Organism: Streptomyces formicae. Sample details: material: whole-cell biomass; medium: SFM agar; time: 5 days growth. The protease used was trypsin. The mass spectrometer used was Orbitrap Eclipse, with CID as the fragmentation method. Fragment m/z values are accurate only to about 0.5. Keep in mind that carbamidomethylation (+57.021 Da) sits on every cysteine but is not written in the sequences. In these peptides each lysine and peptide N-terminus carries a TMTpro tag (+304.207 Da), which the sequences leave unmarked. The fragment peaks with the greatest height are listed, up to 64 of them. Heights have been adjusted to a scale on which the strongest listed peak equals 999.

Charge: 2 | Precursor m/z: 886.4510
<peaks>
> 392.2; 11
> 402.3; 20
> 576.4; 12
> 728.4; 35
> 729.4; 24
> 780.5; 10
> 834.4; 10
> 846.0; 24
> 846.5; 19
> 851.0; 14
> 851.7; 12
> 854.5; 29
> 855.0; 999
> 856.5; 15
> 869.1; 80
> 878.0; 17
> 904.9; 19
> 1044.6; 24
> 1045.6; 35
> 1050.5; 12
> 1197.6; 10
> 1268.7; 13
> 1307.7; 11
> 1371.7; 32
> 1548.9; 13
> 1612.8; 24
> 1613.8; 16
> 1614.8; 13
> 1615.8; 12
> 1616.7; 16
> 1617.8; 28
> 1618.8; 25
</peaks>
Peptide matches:
1. SLAM[+15.9949]SAYPNDVQR	fairly confident, 90%
Molecular formula: C69[13C]7H123N19[15N]2O25S | Theoretical neutral mass: 1770.8895 Da | Error: -1.2 ppm | Intensity explained: 5% | Protein: Alpha-glucosides-binding periplasmic protein AglE (KY5_3136, A0A291Q9P4) | Taxon: Streptomyces formicae | Stretches of unproven order: S1-Y7, P8-D10, V11-R13
Peak annotations:
<peaks>
> 392.2; 11 <none>
> 402.3; 20 <y3>
> 576.4; 12 <none>
> 728.4; 35 <y6>
> 729.4; 24 <none>
> 780.5; 10 <none>
> 834.4; 10 <none>
> 846.0; 24 <none>
> 846.5; 19 <none>
> 851.0; 14 <none>
> 851.7; 12 <none>
> 854.5; 29 <none>
> 855.0; 999 <none>
> 856.5; 15 <none>
> 869.1; 80 <none>
> 878.0; 17 <none>
> 904.9; 19 <none>
> 1044.6; 24 <b7>
> 1045.6; 35 <none>
> 1050.5; 12 <none>
> 1197.6; 10 <none>
> 1268.7; 13 <none>
> 1307.7; 11 <none>
> 1371.7; 32 <none>
> 1548.9; 13 <none>
> 1612.8; 24 <none>
> 1613.8; 16 <none>
> 1614.8; 13 <none>
> 1615.8; 12 <none>
> 1616.7; 16 <none>
> 1617.8; 28 <none>
> 1618.8; 25 <none>
</peaks>